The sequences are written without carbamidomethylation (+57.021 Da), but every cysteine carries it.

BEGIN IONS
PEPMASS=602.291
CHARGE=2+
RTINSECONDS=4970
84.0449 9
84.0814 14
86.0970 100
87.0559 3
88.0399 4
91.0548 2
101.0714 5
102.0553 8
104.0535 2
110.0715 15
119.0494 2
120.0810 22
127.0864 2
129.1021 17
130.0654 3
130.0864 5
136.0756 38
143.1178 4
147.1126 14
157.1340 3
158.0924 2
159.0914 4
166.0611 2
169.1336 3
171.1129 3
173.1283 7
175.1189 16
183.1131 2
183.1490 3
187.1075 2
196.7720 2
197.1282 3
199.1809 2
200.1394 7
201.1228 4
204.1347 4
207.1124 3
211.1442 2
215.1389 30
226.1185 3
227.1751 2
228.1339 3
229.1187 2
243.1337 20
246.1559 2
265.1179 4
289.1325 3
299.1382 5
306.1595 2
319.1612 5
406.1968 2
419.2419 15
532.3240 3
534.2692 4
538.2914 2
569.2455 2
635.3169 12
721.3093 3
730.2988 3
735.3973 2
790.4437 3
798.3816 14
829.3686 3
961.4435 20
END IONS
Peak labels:
y1 175.1189
y2 306.1595
y3 419.2419
y4 534.2692
y5 635.3169
y6 798.3816
y7 961.4435
b2 243.1337
b3 406.1968
y1-NH3 158.0924
y2-NH3 289.1325
a2 215.1389
int. DI-CO 201.1228
int. DI 229.1187
int. YT 265.1179
immonium E-H2O 84.0449
immonium L/I 86.0970
immonium D 88.0399
immonium E 102.0553
immonium M 104.0535
immonium Y 136.0756
Candidates:
  LEYYTDIMR (prob. 0.99)
Modifications: none | Calculated monoisotopic mass: 1202.5642 Da | Explained intensity: 60% | Backbone bonds with an ion: 7 of 8 | Residues whose order the peaks leave open: L1-E2

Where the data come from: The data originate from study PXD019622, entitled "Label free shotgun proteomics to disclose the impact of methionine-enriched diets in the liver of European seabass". Sample source (organism): Dicentrarchus labrax. Experimental condition: material: liver; time: 85 days of feeding. Protease used: trypsin. Data acquired on Q Exactive.